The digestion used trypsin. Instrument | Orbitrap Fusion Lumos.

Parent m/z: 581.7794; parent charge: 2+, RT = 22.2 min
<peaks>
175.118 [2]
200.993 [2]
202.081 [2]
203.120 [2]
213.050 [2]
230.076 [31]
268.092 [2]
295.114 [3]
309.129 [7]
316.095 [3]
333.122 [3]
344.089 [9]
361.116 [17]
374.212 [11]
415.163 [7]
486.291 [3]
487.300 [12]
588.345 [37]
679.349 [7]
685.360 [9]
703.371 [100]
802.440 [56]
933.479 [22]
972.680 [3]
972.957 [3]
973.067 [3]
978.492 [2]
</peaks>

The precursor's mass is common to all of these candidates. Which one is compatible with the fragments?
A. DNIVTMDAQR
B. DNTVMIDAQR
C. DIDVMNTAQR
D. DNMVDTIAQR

Best fit: D
Tally of matched b and y ions: 4 for A, 4 for B, 2 for C and 9 for D.

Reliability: 0.99
What each peak is:
703.371 y6+
802.440 y7+
588.345 y5+
230.076 b2+
933.479 y8+
361.116 b3+
487.300 y4+
374.212 y3+
344.089 b3-NH3+
685.360 y6-H2O+
333.122 a3+
202.081 a2+
175.118 y1+
213.050 b2-NH3+